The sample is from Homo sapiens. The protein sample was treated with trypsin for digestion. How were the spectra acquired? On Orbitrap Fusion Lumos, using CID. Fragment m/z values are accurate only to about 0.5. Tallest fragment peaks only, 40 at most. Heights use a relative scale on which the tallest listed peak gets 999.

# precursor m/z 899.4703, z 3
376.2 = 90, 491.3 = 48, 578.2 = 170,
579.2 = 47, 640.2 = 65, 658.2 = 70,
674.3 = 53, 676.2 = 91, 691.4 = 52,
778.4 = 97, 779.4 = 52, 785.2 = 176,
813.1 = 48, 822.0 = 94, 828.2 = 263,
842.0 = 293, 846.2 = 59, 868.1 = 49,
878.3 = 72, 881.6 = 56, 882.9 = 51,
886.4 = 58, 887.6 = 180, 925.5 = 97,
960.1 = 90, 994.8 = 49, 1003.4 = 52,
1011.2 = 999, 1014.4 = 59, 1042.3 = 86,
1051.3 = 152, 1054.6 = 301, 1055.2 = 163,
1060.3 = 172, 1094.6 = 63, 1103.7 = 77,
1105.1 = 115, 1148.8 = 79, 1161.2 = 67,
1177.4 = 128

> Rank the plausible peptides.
{"DVEGSTSPQIGDK[TMT6plex]VEFSISDK[TMT6plex]": "99%"}

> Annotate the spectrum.
376.2 (y1) | 491.3 (y2) | 578.2 (y3) | 691.4 (y4) | 778.4 (y5) | 925.5 (y6) | 842.0 (y11++) | 1011.2 (y14++) | 1105.1 (y16++) | 1148.8 (y17++) | 1177.4 (y18++) | 785.2 (y18+++) | 828.2 (y19+++) | 676.2 (b7) | 1014.4 (b10) | 822.0 (b14++) | 886.4 (b15++) | 960.1 (b16++) | 1003.4 (b17++) | 1060.3 (b18++) | 1103.7 (b19++) | 1161.2 (b20++) | 658.2 (b7-H2O) | 1094.6 (b19-H2O++) | 1054.6 (y7 or y15++) | 579.2 (y3 13C) | 779.4 (y5 13C)

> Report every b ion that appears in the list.
b7, b10, b14, b15, b16, b17, b18, b19 and b20.